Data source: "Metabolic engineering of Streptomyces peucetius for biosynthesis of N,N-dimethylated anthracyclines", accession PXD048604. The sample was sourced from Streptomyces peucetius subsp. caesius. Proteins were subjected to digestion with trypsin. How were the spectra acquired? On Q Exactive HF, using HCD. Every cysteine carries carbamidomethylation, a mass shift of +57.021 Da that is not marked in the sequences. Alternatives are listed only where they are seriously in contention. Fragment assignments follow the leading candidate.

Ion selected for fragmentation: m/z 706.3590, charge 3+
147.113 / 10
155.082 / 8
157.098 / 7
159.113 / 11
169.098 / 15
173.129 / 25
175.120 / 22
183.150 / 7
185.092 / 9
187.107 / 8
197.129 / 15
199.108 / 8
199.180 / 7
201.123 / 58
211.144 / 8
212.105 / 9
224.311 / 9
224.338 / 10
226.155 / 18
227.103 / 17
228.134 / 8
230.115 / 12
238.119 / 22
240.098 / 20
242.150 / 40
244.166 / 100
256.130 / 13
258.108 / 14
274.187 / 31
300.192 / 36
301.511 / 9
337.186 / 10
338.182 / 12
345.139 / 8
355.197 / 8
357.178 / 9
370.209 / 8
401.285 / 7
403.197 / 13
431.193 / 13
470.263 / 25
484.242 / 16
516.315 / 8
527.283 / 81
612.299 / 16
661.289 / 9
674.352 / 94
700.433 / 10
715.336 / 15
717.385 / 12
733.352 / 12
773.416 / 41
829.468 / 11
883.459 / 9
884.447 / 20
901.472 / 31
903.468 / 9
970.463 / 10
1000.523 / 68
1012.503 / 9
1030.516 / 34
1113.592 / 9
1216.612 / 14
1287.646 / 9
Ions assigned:
y1 147.113
y2 244.166
y3²⁺ 187.107
y4 470.263
y5 527.283
y6 674.352
y7 773.416
y8 901.472
y9 1030.516
y11 1216.612
y12 1287.646
b3 242.150
b4 370.209
b7 733.352
y2-H2O 226.155
y3-H2O 355.197
y8-H2O 883.459
y8-NH3 884.447
y9-H2O 1012.503
b7-H2O 715.336
b10-H2O 970.463
internal GP 155.082
internal PA 169.098
internal PE-CO 199.108
internal QT-H2O 212.105
internal PE 227.103
internal QV 228.134
internal QT 230.115
internal PAS-H2O 238.119
internal EQ-H2O 240.098
internal PAS 256.130
internal EQ 258.108
internal QTD 345.139
internal VEQ 357.178
internal FPAS 403.197
internal DFPA 431.193
internal PASVE 484.242
internal PASVEQ 612.299
Best match: GALQTDFPASVEQVFGPEPK
Match probability: 99%
Next best: -
Modifications: none
Molecular formula: C96H145N23O31
Monoisotopic mass: 2116.0477 Da
Bond coverage: 14 of 19
Order taken from the database: G1-L3, T5-F7, S10-V11
Likely also present: SIVLPWGTVADVR, 2+, precursor 706.90. Ions: y1 175.120, b2 201.123, y2 274.187, b3 300.192, y7 717.385, y8 903.468, y9 1000.523